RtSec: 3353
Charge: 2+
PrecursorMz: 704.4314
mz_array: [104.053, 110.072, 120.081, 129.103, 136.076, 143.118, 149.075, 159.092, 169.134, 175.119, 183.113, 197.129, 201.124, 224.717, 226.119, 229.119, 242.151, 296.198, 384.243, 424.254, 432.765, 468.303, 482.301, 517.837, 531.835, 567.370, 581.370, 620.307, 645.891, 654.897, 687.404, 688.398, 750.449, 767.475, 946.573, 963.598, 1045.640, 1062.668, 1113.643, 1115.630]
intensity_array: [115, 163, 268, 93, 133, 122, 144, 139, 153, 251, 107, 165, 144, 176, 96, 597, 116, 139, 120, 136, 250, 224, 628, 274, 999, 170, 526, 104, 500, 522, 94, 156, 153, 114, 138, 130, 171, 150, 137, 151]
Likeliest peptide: RRPMILPVVVEV, 0.98
Elemental formula: C64H114N18O15S; Calculated mass: 1406.8432 Da; Precursor error: +3.6 ppm; Backbone bonds with an ion: 6 of 11; Source protein: Ribonuclease J (rnj, A0ABY6IG02); Residues: 550-561; Organism: Streptomyces peucetius; Observed mass: 1406.848 Da; Order not shown by the fragments: R1-L6
Marked peaks: 531.835 (b9++), 482.301 (b8++), 229.119 (y2-H2O), 581.370 (b10++), 645.891 (b11++), 432.765 (b7++), 1045.640 (b9-NH3), 197.129 (int. PV), 750.449 (b6-NH3), 169.134 (int. PV-CO), 1062.668 (b9), 296.198 (int. PVV), 946.573 (b8-NH3), 424.254 (b7-NH3++), 963.598 (b8), 384.243 (b6++), 104.053 (immonium M), 767.475 (b6)

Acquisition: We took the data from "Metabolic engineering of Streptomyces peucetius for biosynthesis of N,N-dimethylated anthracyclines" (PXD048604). The sample was prepared from Streptomyces peucetius subsp. caesius. Biomass lysed in SDS buffer, chloroform-methanol precipitation, RapiGest, DTT/iodoacetamide, trypsin digestion, StageTip C18 desalting; nanoLC (HSS T3 C18) on Q Exactive HF, positive DDA, MaxQuant LFQ. Peptides were produced with trypsin as the protease. Setup: Q Exactive HF, HCD.